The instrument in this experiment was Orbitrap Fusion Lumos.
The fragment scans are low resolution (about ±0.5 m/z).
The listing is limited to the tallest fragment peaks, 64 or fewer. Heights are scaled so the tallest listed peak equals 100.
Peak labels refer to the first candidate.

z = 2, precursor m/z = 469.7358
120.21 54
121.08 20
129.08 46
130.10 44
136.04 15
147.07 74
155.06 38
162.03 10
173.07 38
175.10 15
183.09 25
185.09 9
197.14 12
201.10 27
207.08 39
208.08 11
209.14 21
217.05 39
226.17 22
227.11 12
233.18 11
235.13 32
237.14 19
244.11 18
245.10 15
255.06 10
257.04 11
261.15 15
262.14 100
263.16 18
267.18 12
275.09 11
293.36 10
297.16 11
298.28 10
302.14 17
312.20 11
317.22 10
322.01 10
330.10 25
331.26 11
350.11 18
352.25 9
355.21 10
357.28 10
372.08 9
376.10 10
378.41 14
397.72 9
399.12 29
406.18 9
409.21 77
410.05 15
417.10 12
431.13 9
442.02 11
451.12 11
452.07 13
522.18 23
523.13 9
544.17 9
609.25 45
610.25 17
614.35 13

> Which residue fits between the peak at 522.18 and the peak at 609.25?
Gap of 87.07 observed, consistent with residue mass 87.03 for serine (S).

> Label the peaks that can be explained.
147.07 y1 +K
262.14 y2 +D
409.21 y3 +F
522.18 y4 +L
609.25 y5 +S
183.09 b2 +(-18.01)-EA
330.10 b3 +F
417.10 b4 +S
129.08 y1-H2O
244.11 y2-H2O
399.12 b4-H2O
155.06 a2
302.14 a3
120.21 immonium F
410.05 y3 isotope
523.13 y4 isotope
610.25 y5 isotope

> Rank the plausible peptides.
  (-18.01)-EAFSLFDK: almost certain

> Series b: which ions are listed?
b2, b3 and b4.

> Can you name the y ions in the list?
y1, y2, y3, y4 and y5.